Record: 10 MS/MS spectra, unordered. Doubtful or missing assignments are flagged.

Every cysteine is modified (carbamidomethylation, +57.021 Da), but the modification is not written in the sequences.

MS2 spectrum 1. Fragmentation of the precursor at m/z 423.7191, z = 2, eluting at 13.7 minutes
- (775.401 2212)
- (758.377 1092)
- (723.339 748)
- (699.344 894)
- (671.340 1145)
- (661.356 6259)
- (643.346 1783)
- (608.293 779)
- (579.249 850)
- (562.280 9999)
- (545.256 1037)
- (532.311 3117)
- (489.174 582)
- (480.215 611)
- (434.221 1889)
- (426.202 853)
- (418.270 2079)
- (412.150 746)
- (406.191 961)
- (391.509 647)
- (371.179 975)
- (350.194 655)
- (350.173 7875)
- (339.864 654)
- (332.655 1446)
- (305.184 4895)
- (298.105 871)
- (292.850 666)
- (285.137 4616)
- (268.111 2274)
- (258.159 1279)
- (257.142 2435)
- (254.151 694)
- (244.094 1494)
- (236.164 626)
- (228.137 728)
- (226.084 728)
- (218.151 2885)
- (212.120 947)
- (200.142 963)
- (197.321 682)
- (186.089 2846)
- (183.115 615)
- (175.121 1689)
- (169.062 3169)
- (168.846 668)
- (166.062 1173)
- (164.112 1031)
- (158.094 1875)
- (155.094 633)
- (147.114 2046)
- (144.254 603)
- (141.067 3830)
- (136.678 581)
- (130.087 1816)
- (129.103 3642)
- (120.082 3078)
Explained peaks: 661.356 y6, 305.184 y3, 129.103 y1-H2O, 169.062 b2-NH3, 532.311 y5, 218.151 y2, 186.089 b2, 775.401 y7, 418.270 y4, 147.114 y1, 158.094 a2, 130.087 y1-NH3, 643.346 y6-H2O, 758.377 y7-NH3, 200.142 y2-H2O, 298.105 b3-NH3, 412.150 b4-NH3
Proposed peptide: ANENLSAK
Confidence: 0.99

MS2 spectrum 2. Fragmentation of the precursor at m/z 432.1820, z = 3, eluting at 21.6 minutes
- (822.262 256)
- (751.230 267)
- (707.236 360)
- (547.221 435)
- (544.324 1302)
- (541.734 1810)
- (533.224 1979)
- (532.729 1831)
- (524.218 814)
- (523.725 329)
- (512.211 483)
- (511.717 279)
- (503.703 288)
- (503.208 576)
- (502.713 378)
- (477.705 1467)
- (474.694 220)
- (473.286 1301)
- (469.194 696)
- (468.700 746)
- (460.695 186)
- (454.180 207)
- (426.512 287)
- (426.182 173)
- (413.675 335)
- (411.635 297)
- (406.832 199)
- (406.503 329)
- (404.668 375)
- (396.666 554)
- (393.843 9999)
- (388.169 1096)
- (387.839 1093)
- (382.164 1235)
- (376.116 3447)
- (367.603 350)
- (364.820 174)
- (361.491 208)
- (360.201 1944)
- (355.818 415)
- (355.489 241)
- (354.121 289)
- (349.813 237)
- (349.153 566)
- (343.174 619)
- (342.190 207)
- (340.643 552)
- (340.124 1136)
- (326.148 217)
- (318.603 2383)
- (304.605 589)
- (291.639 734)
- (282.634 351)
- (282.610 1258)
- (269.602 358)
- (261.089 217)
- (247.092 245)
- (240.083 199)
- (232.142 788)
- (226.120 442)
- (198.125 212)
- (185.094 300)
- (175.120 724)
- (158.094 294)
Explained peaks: no assignments
Proposed peptide: no peptide assigned

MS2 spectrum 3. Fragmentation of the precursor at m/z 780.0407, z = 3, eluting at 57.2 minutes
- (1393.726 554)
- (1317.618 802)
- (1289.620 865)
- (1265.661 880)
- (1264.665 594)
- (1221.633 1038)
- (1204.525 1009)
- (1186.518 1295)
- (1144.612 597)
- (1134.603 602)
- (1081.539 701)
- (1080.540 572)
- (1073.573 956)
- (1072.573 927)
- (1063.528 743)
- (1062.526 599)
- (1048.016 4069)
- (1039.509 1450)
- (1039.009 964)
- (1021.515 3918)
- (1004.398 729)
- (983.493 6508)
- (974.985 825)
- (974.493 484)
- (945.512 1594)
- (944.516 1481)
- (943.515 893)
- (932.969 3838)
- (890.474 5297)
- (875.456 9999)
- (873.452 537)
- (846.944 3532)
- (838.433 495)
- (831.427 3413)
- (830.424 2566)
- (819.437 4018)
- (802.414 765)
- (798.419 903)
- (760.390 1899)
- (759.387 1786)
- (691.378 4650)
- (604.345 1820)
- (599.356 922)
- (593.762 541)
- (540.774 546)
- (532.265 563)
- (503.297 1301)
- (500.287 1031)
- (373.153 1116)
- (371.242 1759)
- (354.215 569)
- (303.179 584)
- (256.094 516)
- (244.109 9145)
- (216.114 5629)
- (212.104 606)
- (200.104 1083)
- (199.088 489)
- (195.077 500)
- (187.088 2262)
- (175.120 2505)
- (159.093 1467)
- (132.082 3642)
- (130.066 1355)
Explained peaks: no assignments
Proposed peptide: unassigned

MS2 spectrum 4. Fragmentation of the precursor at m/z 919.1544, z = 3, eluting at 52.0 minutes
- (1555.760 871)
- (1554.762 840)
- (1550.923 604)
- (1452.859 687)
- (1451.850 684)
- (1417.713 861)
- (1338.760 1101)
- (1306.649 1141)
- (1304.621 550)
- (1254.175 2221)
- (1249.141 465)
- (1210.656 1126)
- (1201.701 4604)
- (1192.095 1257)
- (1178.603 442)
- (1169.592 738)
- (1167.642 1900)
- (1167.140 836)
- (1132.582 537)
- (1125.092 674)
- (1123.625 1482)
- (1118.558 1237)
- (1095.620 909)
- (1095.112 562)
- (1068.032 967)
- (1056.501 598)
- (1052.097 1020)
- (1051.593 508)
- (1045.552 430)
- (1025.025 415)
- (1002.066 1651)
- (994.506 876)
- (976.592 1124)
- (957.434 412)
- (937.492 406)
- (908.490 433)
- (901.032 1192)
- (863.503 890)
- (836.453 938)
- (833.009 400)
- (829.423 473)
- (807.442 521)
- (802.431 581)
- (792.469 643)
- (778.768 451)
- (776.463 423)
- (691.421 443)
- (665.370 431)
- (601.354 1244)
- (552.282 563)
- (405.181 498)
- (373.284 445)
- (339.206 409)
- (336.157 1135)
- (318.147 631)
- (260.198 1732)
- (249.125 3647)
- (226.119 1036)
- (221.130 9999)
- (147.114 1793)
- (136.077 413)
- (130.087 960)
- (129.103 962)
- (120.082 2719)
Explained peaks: 221.130 a2, 1201.701 y11, 249.125 b2, 120.082 imm. F, 1254.175 y24^2, 1167.642 y22^2+i, 147.114 y1, 260.198 y2, 1002.066 y18^2, 1123.625 y21^2, 1192.095 b23^2, 601.354 y11^2, 1118.558 b22^2, 901.032 y16^2, 336.157 b3, 1210.656 y23^2, 976.592 y9, 1338.760 y12, 226.119 internal PQ, 1052.097 y19^2+i, 129.103 y1-H2O, 130.087 y1-NH3, 836.453 y24^3, 1095.620 y20^2+i, 863.503 y8, 1555.760 b15+i, 1417.713 b14, 1554.762 b15, 1167.140 y22^2, 1452.859 y13+i, 1451.850 y13, 792.469 y7, 318.147 b3-H2O, 1550.923 y14, 1095.112 y20^2, 1304.621 b13, 807.442 y23^3, 1051.593 y19^2, 405.181 b4-H2O, 373.284 y3, 691.421 y6, 339.206 internal PQL
Proposed peptide: TFSSSGSVSDHLVLHPQLATGNFIIK
Confidence: 0.99

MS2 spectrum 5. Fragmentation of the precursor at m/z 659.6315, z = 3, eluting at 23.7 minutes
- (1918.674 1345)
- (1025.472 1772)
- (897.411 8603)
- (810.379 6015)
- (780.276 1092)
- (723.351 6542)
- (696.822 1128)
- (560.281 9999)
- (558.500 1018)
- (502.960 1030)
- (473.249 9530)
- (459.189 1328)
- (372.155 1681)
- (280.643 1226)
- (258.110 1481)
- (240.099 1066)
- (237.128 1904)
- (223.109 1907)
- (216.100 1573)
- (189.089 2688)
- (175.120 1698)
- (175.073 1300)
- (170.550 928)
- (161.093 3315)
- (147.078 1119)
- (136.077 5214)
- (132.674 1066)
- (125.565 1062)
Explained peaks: 560.281 y5, 473.249 y4, 897.411 y8, 723.351 y6, 810.379 y7, 136.077 imm. Y, 161.093 a2, 189.089 b2, 237.128 y4^2, 1025.472 y9, 175.120 y1, 216.100 internal SQ, 258.110 b3-H2O, 175.073 internal SS, 280.643 y5^2, 147.078 internal SS-CO
Proposed peptide: TSSSTGGLSSSQSSYSPSNR
Confidence: 0.90

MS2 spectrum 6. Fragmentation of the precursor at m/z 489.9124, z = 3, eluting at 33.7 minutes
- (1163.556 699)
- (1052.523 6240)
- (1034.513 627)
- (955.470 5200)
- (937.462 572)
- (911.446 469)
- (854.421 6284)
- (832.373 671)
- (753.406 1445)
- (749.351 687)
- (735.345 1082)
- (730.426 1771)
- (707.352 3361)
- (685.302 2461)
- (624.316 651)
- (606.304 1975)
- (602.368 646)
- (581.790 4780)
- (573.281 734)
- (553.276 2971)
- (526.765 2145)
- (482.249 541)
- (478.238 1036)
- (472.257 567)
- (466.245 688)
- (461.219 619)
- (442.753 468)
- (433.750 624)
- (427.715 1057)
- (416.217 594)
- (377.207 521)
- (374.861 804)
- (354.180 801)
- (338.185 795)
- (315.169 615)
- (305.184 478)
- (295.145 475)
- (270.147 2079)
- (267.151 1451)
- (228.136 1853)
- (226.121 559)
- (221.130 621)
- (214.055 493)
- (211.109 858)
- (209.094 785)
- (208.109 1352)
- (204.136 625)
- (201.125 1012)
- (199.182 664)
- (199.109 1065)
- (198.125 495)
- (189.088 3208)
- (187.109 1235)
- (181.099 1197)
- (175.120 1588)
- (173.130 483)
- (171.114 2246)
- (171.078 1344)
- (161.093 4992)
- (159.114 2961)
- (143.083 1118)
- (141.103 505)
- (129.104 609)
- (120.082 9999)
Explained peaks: 120.082 imm. F, 854.421 y7, 1052.523 y9, 955.470 y8, 161.093 a2, 581.790 y10-H2O^2, 707.352 y6, 189.088 b2, 553.276 y4, 159.114 internal SV-CO, 171.114 internal PT-CO, 526.765 y9^2, 270.147 b3-H2O, 606.304 y5-H2O, 228.136 internal VQ, 175.120 y1, 171.078 b2-H2O, 187.109 internal SV, 181.099 internal PT-H2O, 199.109 internal PT, 427.715 y7^2, 478.238 y8^2, 354.180 y6^2, 338.185 y2, 1163.556 y10-NH3, 466.245 y3, 624.316 y5, 1034.513 y9-H2O, 315.169 internal SVQ, 416.217 b4, 937.462 y8-H2O, 226.121 internal QP, 198.125 internal QP-CO
Proposed peptide: TSVQPTFT(-h2o)ASQYR
Confidence: 0.85

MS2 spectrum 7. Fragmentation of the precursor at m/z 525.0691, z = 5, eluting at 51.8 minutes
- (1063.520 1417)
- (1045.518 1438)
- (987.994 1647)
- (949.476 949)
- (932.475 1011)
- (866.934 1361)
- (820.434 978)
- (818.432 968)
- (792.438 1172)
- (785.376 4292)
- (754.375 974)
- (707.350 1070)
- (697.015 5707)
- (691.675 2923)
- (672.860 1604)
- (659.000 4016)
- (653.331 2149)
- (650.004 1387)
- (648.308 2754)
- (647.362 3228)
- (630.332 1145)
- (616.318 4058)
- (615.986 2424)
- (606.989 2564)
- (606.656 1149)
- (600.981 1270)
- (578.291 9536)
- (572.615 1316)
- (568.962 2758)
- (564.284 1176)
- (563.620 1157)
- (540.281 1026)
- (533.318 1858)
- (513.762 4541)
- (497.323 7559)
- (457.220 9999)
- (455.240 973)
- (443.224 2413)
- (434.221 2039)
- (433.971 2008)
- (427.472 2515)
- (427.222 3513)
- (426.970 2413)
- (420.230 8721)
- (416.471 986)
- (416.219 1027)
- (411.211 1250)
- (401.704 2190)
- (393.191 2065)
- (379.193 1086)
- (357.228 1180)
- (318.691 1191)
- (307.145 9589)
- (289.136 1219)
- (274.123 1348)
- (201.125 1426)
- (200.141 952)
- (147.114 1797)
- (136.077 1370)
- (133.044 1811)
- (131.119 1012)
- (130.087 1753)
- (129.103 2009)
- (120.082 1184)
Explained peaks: 457.220 b7^2, 307.145 y2, 578.291 b14^3, 420.230 y3, 697.015 b17^3, 513.762 b8^2, 785.376 b6, 616.318 b15^3+i, 659.000 b16^3, 647.362 y5, 615.986 b15^3, 393.191 b6^2, 129.103 y1-H2O, 533.318 y4, 133.044 imm. C(cam), 147.114 y1, 130.087 y1-NH3, 987.994 b16^2, 136.077 imm. Y, 866.934 b14^2, 274.123 internal LC, 289.136 y2-H2O, 630.332 y5-NH3, 754.375 b12^2
Proposed peptide: (carb)-ADRVYHQLMGHRPQLENLLCK
Confidence: 0.70

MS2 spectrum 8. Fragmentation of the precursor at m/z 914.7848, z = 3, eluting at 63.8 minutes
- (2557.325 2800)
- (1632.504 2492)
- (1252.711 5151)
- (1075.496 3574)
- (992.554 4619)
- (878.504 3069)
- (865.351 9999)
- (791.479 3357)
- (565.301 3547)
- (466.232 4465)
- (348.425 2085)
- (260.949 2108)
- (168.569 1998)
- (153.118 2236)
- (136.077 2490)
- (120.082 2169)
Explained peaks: 865.351 b7, 1252.711 y11, 992.554 y9, 466.232 y4, 1075.496 b9, 565.301 y5, 791.479 y7, 878.504 y8, 136.077 imm. Y, 120.082 imm. F
Proposed peptide: HSSFENYPIENTAFINSLIVN(deam)GFK
Confidence: 0.85

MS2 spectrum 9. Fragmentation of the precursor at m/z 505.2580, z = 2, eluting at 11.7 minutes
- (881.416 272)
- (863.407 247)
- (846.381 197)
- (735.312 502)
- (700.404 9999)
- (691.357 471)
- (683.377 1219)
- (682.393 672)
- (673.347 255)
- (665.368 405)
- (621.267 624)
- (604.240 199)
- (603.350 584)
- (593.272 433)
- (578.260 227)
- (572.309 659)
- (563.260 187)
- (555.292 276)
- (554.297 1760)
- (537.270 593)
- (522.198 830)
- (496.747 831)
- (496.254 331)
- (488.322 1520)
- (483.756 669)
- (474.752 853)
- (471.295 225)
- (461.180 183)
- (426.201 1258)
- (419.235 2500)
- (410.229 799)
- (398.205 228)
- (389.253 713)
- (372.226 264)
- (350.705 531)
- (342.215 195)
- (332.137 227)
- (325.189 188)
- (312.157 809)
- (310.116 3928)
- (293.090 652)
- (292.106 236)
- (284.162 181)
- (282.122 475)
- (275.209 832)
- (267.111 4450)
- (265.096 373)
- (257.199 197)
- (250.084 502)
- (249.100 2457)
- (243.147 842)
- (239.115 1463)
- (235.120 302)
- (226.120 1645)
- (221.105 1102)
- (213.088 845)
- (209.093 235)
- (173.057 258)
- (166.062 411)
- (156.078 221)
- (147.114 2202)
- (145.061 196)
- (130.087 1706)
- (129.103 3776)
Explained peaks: 700.404 y6, 310.116 b2, 129.103 y1-H2O, 419.235 y7^2, 147.114 y1, 554.297 internal PDVNK, 130.087 y1-NH3, 488.322 y4, 426.201 internal PDVN, 683.377 y6-NH3, 213.088 internal PD, 243.147 internal NK, 275.209 y2, 496.747 precursor-NH3^2, 522.198 b4, 312.157 internal PDV, 410.229 y7-H2O^2, 389.253 y3, 682.393 y6-H2O, 621.267 b5, 603.350 y5, 350.705 y6^2, 735.312 b6, 282.122 a2, 593.272 a5, 496.254 precursor-H2O^2, 235.120 internal HP, 372.226 y3-NH3, 173.057 b1, 863.407 b7, 292.106 b2-H2O, 471.295 y4-NH3, 846.381 b7-NH3, 257.199 y2-H2O, 145.061 a1, 342.215 internal VNK
Proposed peptide: (carb)-EHPDVNKK
Confidence: 0.90

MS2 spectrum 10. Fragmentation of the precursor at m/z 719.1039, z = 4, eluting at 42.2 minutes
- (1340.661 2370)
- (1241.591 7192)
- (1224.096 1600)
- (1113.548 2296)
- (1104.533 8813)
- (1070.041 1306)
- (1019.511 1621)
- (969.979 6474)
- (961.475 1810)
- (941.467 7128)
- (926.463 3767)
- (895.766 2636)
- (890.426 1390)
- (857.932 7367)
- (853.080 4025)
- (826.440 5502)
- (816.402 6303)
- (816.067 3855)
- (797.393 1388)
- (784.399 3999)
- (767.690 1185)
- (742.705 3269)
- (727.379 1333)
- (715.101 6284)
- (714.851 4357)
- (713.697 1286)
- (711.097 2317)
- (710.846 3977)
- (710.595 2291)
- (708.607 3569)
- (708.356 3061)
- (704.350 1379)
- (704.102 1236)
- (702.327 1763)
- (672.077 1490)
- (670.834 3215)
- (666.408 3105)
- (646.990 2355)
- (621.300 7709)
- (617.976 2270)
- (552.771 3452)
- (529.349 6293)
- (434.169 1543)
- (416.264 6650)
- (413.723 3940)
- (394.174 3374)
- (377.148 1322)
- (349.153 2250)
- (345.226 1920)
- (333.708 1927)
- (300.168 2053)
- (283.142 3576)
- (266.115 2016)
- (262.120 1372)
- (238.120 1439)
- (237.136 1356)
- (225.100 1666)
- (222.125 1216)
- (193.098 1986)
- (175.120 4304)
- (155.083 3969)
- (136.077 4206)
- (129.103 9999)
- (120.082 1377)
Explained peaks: 1104.533 y9, 621.300 y10^2, 857.932 y14^2, 1241.591 y10, 941.467 y8, 416.264 y4, 969.979 y16^2, 816.402 y21^3+i, 529.349 y5, 715.101 precursor-NH3^4+i, 826.440 y7, 714.851 precursor-NH3^4, 175.120 y1, 136.077 imm. Y, 784.399 y13^2, 413.723 y7^2, 816.067 y21^3, 926.463 y15^2, 283.142 b2-NH3, 552.771 y9^2, 742.705 y19^3, 670.834 y11^2, 666.408 y6, 1340.661 y11, 646.990 y16^3, 1113.548 y19^2, 617.976 y15^3, 349.153 internal QGY, 300.168 b2, 333.708 y6^2, 345.226 y3, 961.475 y16-NH3^2, 702.327 b12-NH3^2, 225.100 internal SH, 1019.511 y17^2, 120.082 imm. F, 262.120 internal FN, 237.136 internal VH, 727.379 y12^2, 1070.041 y18^2, 713.697 y18^3
Proposed peptide: (carb)-KQQGYSTVSHFNIVHYDCHLAAVR
Confidence: 0.25
Could also be: K(carb)QQGYSTVSHFNIVHYDCHLAAVR, 0.10
Localization is not certain.

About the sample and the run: The digestion used trypsin. Spectra from Orbitrap Exploris 480, fragmentation method HCD.